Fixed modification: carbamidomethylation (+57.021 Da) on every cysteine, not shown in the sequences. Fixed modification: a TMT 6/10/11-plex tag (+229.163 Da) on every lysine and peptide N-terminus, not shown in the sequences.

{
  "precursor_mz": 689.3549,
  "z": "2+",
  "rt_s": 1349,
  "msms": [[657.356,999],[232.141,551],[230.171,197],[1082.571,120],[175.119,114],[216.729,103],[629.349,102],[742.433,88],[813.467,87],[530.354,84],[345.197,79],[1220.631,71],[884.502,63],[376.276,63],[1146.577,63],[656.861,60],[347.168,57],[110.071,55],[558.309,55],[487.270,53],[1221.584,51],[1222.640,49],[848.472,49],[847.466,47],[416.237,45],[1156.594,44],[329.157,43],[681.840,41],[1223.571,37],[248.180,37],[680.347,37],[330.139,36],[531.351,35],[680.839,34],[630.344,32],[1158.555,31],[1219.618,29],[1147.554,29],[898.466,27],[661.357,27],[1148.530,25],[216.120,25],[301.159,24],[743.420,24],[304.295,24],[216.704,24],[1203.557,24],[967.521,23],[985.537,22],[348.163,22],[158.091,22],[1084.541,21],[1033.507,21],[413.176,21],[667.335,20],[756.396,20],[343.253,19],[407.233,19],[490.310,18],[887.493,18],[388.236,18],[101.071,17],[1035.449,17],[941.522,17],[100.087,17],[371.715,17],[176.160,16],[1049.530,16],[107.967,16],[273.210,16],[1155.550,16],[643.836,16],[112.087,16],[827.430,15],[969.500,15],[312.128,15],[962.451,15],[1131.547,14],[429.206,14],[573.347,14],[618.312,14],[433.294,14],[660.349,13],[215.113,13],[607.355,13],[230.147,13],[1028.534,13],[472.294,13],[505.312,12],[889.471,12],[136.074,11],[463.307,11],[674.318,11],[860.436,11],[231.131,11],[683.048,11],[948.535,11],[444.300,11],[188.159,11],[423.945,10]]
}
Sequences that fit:
- DAAAALAAM[Oxidation]N[Deamidated]GR | confident
PTMs: oxidation on M9 and deamidation on N10 | Elemental formula: C53[13C]4H97N16[15N]O20S | Precursor mass error: +2.3 ppm | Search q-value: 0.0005
Peak labels: 112.087 (immonium R-NH3), 158.091 (y1-NH3+), 175.119 (y1+), 215.113 (y2-NH3+), 230.171 (cleaved tag), 232.141 (y2+), 329.157 (y3-H2O+), 330.139 (y3-NH3+), 345.197 (b1+), 347.168 (y3+), 388.236 (a2+), 416.237 (b2+), 487.270 (b3+), 558.309 (b4+), 629.349 (b5+), 657.356 (parent-CH4SO++), 680.347 (parent-H2O++), 680.839 (parent-NH3++), 742.433 (b6+), 813.467 (b7+), 884.502 (b8+), 1033.507 (y11+), 1082.571 (b10-CH4SO+), 1146.577 (b10+)

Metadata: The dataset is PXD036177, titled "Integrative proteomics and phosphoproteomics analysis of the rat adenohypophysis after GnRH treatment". Sample source (organism): Rattus norvegicus. Recorded for this sample: material: adenohypophysis; multiplexed conditions: negative control and GnRH (gonadorelin) treated. The proteins underwent trypsin digestion. The instrument in this experiment was Q Exactive HF; ions were fragmented by HCD.